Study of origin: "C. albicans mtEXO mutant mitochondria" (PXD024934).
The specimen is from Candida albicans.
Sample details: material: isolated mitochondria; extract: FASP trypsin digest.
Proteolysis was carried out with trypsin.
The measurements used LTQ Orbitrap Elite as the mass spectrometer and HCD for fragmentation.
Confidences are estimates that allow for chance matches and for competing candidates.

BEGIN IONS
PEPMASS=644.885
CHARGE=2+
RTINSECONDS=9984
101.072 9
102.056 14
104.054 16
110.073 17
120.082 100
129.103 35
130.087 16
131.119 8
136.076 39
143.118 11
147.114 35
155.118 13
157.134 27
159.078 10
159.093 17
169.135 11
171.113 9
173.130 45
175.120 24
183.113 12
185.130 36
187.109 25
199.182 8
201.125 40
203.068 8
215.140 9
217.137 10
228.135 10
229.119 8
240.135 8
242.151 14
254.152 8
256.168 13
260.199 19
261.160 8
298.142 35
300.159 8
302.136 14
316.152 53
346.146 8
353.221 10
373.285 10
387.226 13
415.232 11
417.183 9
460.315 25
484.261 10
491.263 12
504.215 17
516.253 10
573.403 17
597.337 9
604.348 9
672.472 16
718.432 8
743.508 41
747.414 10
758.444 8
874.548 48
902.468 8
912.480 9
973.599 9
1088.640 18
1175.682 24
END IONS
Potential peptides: {"ISDVMAVLSLLK": 0.99}
Modifications: none
Molecular formula: C58H105N13O17S
Bond coverage: 11 of 11
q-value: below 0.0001
Protein: Msu1p (MSU1, A0A1D8PI61)
Residues: 429-440
Species: Candida albicans
Observed mass: 1287.755 Da
Fragment matches: b3 = 316.152, y8 = 874.548, a2 = 173.130, y7 = 743.508, b2 = 201.125, y1 = 147.114, y1-H2O = 129.103, b3-H2O = 298.142, y4 = 460.315, y11 = 1175.682, y2 = 260.199, y10 = 1088.640, y5 = 573.403, y6 = 672.472, M immonium = 104.054, y1-NH3 = 130.087, SDV internal = 302.136, b2-H2O = 183.113, AV-CO internal = 143.118, y3 = 373.285, DVMA internal = 417.183, AV internal = 171.113, DVM internal = 346.146, SD internal = 203.068